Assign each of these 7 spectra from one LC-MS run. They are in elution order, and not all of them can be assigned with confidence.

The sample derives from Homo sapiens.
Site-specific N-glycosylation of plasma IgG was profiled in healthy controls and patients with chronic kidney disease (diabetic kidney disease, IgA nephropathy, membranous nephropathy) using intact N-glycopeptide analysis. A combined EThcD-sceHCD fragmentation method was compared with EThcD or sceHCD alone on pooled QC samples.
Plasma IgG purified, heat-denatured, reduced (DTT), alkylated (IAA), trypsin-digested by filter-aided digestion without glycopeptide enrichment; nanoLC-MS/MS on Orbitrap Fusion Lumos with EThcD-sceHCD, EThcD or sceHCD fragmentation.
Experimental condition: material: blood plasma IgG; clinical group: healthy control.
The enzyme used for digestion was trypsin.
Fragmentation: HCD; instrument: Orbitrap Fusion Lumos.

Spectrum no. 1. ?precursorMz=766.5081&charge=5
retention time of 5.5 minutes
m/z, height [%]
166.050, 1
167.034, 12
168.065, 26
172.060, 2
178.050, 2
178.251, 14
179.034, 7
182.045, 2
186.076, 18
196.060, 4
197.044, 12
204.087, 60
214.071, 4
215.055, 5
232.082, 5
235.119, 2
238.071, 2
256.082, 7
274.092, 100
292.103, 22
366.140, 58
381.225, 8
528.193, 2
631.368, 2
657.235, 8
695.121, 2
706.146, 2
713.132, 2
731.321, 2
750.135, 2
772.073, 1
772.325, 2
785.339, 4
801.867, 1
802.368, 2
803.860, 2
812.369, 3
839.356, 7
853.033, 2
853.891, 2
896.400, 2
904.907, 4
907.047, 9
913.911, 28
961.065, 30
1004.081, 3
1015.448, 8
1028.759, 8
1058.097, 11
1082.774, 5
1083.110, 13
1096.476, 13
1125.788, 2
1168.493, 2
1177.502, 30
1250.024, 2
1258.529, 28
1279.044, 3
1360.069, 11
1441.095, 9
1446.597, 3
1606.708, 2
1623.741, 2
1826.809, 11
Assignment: no reliable match

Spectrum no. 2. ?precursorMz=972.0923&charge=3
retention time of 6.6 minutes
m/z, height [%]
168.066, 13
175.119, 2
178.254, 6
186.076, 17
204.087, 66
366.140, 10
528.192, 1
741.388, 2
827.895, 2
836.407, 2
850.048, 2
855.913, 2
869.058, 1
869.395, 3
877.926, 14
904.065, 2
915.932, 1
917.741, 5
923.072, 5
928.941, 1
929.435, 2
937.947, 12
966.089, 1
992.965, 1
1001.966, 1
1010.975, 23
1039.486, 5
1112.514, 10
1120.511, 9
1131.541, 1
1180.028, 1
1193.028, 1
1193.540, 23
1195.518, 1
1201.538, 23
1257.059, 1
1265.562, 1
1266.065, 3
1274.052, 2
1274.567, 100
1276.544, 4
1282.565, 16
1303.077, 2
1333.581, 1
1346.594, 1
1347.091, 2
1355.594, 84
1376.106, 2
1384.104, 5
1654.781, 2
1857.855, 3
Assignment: none found

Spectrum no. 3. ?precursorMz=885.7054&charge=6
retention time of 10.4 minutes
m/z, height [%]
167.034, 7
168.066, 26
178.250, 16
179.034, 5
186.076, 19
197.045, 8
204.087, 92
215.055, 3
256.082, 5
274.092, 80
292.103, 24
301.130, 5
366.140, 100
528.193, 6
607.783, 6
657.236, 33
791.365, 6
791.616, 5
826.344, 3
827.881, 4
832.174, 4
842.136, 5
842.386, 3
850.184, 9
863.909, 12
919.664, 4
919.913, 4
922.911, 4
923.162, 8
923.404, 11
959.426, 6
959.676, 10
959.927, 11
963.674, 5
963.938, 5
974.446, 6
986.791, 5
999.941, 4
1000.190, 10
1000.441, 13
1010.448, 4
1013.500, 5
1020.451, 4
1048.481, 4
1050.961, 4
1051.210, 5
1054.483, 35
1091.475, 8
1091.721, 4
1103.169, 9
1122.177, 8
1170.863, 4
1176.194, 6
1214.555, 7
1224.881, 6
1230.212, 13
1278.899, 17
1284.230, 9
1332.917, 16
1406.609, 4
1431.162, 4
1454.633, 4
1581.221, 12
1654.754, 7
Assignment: HYTN[Glycan:HexNAc4Hex5Fuc1NeuAc2]SSQDVTVPC[Carbamidomethyl]RVPPPPPC[Carbamidomethyl]C[Carbamidomethyl]HPR
Confidence: 90%
Intensity explained: 69%
Labelled peaks:
mz,ion
168.066,HexNAc-2H2O oxonium
186.076,HexNAc-H2O oxonium
204.087,HexNAc oxonium
274.092,NeuAc-H2O oxonium
292.103,NeuAc oxonium
301.130,b2
366.140,HexHexNAc oxonium
528.193,Hex2HexNAc oxonium
607.783,y10^2
657.236,HexHexNAcNeuAc oxonium
826.344,y6
863.909,y14^2
922.911,Y4^4
923.162,Y4^4 13C
923.404,y7
986.791,Y0^3
1013.500,y17^2
1020.451,y8
1054.483,Y1^3
1103.169,Y1+Fuc^3
1122.177,Y2^3
1170.863,Y2+Fuc^3
1176.194,Y3^3
1214.555,y10
1230.212,Y4^3
1284.230,Y5^3
1581.221,Y1^2

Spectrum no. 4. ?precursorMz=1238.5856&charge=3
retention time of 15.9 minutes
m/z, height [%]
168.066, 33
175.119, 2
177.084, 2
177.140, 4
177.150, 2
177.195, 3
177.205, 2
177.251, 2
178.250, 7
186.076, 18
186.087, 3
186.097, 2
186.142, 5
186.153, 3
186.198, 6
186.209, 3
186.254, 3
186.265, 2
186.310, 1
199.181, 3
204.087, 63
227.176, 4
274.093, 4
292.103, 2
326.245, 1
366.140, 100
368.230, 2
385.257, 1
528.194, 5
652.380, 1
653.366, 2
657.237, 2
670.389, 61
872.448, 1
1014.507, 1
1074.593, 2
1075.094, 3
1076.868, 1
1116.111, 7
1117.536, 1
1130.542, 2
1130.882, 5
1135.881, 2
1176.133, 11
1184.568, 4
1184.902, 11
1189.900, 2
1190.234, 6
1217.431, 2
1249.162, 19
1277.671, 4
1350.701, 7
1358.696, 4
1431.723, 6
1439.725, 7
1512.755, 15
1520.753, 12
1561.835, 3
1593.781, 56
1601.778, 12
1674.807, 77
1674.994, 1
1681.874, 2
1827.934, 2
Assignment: IIVPLNNRENISDPTSPLR carrying about 1566 Da of N-glycan of unsettled composition
Confidence: 90%
Labelled peaks:
mz,ion
168.066,HexNAc-2H2O oxonium
175.119,y1
186.076,HexNAc-H2O oxonium
199.181,a2
204.087,HexNAc oxonium
227.176,b2
326.245,b3
366.140,HexHexNAc oxonium
368.230,y3-NH3
385.257,y3
528.194,Hex2HexNAc oxonium
652.380,y6-H2O
653.366,y6-NH3
670.389,y6
872.448,y8
1074.593,Y0^2
1075.094,Y0^2 13C
1176.133,Y1^2
1249.162,Y1+Fuc^2
1277.671,Y2^2
1350.701,Y2+Fuc^2
1358.696,Y3^2
1439.725,Y4^2
1520.753,Y5^2

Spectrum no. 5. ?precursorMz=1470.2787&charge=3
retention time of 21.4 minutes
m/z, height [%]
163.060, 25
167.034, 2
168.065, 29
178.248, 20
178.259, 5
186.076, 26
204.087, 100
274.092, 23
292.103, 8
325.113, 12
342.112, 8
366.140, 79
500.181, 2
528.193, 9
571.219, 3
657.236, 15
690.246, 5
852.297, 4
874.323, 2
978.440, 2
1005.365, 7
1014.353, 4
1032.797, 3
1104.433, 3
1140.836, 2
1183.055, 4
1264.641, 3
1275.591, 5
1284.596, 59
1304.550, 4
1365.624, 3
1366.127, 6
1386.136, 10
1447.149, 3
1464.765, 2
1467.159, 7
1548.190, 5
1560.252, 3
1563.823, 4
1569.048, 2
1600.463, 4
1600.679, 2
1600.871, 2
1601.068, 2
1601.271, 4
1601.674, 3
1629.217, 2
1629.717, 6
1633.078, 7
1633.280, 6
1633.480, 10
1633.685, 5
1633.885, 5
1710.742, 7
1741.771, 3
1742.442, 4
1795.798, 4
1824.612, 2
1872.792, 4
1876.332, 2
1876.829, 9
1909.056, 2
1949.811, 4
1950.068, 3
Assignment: STGKPTLYNVSLVMSDTAGTC[Carbamidomethyl]Y with an N-glycan of about 2044 Da, composition not settled
Confidence: 90%
Labelled peaks:
mz,ion
168.065,HexNAc-2H2O oxonium
186.076,HexNAc-H2O oxonium
204.087,HexNAc oxonium
274.092,NeuAc-H2O oxonium
292.103,NeuAc oxonium
342.112,y2
366.140,HexHexNAc oxonium
500.181,y4
528.193,Hex2HexNAc oxonium
571.219,y5
657.236,HexHexNAcNeuAc oxonium
874.323,y8
978.440,Y3^3
1005.365,y9
1104.433,y10
1183.055,Y0^2
1284.596,Y1^2
1304.550,y12
1386.136,Y2^2
1467.159,Y3^2
1548.190,Y4^2
1629.217,Y5^2
1629.717,Y5^2 13C

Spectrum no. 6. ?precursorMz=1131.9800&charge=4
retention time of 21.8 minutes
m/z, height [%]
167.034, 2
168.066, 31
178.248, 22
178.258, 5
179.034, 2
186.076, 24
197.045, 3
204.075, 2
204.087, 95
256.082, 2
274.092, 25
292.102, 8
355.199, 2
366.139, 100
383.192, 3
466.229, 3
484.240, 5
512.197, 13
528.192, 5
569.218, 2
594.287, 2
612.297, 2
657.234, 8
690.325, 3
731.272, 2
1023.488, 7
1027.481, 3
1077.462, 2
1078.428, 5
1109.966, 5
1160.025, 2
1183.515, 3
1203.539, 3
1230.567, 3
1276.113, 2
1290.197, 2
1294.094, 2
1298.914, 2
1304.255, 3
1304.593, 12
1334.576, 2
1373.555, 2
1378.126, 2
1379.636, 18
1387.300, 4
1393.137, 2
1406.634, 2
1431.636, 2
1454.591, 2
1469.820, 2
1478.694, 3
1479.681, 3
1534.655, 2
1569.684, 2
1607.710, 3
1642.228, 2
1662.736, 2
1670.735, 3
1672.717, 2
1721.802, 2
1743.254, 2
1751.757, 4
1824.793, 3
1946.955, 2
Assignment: NVSC[Carbamidomethyl]PQLEVPVC[Carbamidomethyl]PSGFQLSC[Carbamidomethyl]K, glycosylated (about 2118 Da of glycan, composition uncertain), taking the precursor as the M+1 isotope peak
Confidence: 90%
Labelled peaks:
mz,ion
168.066,HexNAc-2H2O oxonium
186.076,HexNAc-H2O oxonium
204.087,HexNAc oxonium
366.139,HexHexNAc oxonium
512.197,HexHexNAcFuc oxonium
528.192,Hex2HexNAc oxonium
690.325,y12^2
1023.488,y9
1027.481,b9
1183.515,y10
1378.126,Y1+Fuc^2
1379.636,y12
1406.634,Y2^2
1478.694,y13
1607.710,b15-NH3

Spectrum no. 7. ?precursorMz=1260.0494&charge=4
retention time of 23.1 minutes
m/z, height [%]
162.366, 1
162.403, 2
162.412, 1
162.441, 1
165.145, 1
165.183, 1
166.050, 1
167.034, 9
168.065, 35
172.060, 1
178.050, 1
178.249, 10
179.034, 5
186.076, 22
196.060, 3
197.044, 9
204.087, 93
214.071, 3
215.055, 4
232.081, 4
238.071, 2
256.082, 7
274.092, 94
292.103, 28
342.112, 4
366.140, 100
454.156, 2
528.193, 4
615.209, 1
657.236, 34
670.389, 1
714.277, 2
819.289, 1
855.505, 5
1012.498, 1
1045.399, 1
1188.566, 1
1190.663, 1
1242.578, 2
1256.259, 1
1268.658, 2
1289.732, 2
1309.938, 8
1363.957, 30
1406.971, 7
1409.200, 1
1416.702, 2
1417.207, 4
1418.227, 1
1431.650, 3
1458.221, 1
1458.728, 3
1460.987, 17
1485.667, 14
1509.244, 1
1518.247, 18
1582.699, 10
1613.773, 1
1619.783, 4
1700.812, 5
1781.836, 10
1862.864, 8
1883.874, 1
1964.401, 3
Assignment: TIDRLAGKPTHVN[Glycan:HexNAc4Hex5NeuAc2]VSVVMAEVDGTC[Carbamidomethyl]Y
Confidence: 90%
Intensity explained: 72%
Labelled peaks:
mz,ion
168.065,HexNAc-2H2O oxonium
186.076,HexNAc-H2O oxonium
204.087,HexNAc oxonium
274.092,NeuAc-H2O oxonium
292.103,NeuAc oxonium
342.112,y2
366.140,HexHexNAc oxonium
528.193,Hex2HexNAc oxonium
615.209,y5
657.236,HexHexNAcNeuAc oxonium
670.389,b6
714.277,y6
855.505,b8
1012.498,Y1^3
1045.399,y9
1190.663,b11
1289.732,b12
1416.702,Y0^2
1417.207,Y0^2 13C
1518.247,Y1^2
1619.783,Y2^2
1700.812,Y3^2
1781.836,Y4^2